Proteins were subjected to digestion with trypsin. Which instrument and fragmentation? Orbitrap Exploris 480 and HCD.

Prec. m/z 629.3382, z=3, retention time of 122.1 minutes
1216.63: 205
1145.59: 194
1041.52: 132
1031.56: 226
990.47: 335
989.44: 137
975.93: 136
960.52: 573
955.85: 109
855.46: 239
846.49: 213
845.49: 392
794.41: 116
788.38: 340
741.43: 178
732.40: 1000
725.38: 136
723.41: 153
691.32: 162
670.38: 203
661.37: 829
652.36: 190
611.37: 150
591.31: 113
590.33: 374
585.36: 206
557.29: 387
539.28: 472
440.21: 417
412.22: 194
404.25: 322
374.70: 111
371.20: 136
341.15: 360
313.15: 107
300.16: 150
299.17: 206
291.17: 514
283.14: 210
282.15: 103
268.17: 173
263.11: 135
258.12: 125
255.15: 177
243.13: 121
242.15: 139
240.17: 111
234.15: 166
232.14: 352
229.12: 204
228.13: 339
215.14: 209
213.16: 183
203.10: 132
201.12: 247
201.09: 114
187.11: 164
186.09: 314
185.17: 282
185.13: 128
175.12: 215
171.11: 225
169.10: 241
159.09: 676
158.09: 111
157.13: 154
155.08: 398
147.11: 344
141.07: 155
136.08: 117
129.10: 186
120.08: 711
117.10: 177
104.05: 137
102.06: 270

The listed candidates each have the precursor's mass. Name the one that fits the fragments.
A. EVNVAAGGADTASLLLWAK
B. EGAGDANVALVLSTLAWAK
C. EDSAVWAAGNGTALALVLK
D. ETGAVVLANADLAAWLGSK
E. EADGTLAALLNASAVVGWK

Answer: D
Matched b and y ion counts: 2 for A, 1 for B, 1 for C, 17 for D and 2 for E.

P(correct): 99%
Peak labels: y(1) (147.11) | y(2) (234.15) | y(3) (291.17) | y(4) (404.25) | y(5) (590.33) | y(6) (661.37) | y(7) (732.40) | y(8) (845.49) | y(9) (960.52) | y(10) (1031.56) | y(11) (1145.59) | y(12) (1216.63) | b(6) (557.29) | b(7) (670.38) | b(8) (741.43) | b(9) (855.46) | b(11) (1041.52) | y(1)-H2O (129.10) | b(4)-H2O (341.15) | b(5)-H2O (440.21) | b(6)-H2O (539.28) | b(7)-H2O (652.36) | b(8)-H2O (723.41) | a(1) (102.06) | a(2) (203.10) | int(LA-CO) (157.13) | int(AN-CO) (158.09) | int(AV) (171.11) | int(LA) (185.13) | int(VL-CO) (185.17) | int(AN) (186.09) | int(DL-CO) (201.12) | int(VL) (213.16) | int(GAV) (228.13) | int(DL) (229.12) | int(AW) (258.12) | int(LAN) (299.17) | int(ADL) (300.16) | immonium W (159.09)